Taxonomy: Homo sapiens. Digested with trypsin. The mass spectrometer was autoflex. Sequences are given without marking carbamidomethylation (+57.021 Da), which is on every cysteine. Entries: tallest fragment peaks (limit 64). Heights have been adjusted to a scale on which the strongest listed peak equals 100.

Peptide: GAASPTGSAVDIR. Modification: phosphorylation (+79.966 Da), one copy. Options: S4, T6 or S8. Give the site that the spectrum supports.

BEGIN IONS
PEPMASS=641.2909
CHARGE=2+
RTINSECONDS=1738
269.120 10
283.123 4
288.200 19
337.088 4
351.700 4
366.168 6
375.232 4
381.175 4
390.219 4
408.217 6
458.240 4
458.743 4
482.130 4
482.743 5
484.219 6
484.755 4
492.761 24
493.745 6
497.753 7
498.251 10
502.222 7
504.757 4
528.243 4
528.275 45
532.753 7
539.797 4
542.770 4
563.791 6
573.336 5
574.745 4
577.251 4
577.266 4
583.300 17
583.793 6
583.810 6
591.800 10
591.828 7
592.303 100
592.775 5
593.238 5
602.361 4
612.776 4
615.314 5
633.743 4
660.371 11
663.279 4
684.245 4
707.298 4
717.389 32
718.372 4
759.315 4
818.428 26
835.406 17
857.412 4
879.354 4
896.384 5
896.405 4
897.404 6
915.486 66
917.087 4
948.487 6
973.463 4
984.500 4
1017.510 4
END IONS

Judged by y9^2 at 458.240, y8 at 818.428 and y9 at 915.486, the fit is to S4 and not to T6. The modification must be on S4, not on S8, to fit y7 at 717.389, y8 at 818.428 and y9 at 915.486. The peptide is GAAS(+79.97)PTGSAVDIR; the site is S4.

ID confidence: 99%
Matched peaks: b4-H3PO4 = 269.12, y2 = 288.20, b5-H3PO4 = 366.17, y9^2 = 458.24, y9^2 iso1 = 458.74, y10-H3PO4^2 = 492.76, y11-H3PO4^2 = 528.28, y10-H2O^2 = 532.75, y12-H3PO4^2 = 563.79, y5 = 573.34, y11^2 = 577.27, p-H3PO4^2 = 592.30, y12^2 = 612.78, y6 = 660.37, y7 = 717.39, y8 = 818.43, b10 = 879.35, b11-H3PO4 = 896.41, y9 = 915.49, y10-H3PO4 = 984.50